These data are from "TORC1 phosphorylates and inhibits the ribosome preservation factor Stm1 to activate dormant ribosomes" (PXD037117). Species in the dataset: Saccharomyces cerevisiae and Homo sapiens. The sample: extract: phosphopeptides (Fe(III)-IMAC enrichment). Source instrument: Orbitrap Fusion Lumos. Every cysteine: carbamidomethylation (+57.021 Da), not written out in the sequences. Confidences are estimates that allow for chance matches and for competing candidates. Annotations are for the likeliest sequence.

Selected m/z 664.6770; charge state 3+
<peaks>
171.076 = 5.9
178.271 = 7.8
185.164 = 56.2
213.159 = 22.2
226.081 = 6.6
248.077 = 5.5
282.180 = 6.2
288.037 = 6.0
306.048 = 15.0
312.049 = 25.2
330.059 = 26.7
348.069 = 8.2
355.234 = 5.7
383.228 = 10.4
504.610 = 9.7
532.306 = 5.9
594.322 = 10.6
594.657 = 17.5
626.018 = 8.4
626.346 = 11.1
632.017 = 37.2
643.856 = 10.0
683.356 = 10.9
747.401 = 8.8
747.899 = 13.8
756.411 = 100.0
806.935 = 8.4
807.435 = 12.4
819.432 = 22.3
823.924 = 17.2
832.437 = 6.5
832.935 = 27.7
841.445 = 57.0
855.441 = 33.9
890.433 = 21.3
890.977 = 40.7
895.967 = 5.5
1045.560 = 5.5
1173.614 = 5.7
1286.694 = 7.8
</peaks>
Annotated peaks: 185.164 a2; 213.159 b2; 282.180 b3-H3PO4; 383.228 b4-H3PO4; 532.306 y4; 632.017 parent-H3PO4+++; 643.856 y10++; 747.401 y12-H2O++; 747.899 y12-NH3++; 756.411 y12++; 806.935 y13++; 807.435 y13++ iso1; 841.445 y14-H3PO4++; 890.433 y14++; 890.977 y15-H3PO4++; 1045.560 y8; 1173.614 y9; 1286.694 y10
Candidate: IVS[+79.9663]TPQIQQQKEEQKK (more likely than not, 80%); else IVST[+79.9663]PQIQQQKEEQKK (less likely, 15%)
The peaks do not settle the modification site.
Neutral mass: 1991.009 Da